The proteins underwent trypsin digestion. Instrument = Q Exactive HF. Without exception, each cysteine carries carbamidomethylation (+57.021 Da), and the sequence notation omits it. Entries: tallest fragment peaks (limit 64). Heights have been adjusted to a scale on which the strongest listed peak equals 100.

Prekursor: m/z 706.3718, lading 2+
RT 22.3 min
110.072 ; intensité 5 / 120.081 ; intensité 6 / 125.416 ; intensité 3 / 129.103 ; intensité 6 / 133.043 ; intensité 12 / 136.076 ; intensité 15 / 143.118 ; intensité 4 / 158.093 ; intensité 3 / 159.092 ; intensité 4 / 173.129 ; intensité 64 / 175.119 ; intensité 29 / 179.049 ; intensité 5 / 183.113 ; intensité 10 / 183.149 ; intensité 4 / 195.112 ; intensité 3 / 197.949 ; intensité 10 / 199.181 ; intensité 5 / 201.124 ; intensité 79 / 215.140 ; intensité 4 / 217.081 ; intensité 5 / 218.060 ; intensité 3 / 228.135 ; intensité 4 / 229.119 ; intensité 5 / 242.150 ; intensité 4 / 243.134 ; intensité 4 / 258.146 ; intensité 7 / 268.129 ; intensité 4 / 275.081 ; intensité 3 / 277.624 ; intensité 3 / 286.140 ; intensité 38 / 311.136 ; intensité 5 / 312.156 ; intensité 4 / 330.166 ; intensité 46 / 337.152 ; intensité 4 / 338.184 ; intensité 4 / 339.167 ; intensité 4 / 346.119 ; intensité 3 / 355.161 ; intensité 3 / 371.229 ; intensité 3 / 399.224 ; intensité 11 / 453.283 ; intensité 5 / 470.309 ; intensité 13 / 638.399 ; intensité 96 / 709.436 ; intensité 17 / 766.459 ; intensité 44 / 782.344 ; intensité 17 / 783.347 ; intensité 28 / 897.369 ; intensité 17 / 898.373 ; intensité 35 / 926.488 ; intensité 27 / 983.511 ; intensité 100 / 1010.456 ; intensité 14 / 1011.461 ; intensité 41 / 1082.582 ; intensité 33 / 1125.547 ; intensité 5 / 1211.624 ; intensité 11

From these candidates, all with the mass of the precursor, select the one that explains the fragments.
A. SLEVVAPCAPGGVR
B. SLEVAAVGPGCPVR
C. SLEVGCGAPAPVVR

C, i.e. SLEVGCGAPAPVVR.

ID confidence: 0.99
Fragment ions: 175.119 -> y1 | 470.309 -> y4 | 638.399 -> y6 | 709.436 -> y7 | 766.459 -> y8 | 926.488 -> y9 | 983.511 -> y10 | 1082.582 -> y11 | 1211.624 -> y12 | 201.124 -> b2 | 330.166 -> b3 | 158.093 -> y1-NH3 | 453.283 -> y4-NH3 | 183.113 -> b2-H2O | 312.156 -> b3-H2O | 173.129 -> a2 | 215.140 -> int(LE-CO) | 218.060 -> int(GC) | 229.119 -> int(EV) | 243.134 -> int(LE) | 268.129 -> int(EVG-H2O) | 275.081 -> int(GCG) | 286.140 -> int(EVG) | 346.119 -> int(GCGA) | 399.224 -> int(LEVG) | 133.043 -> C(cam) immonium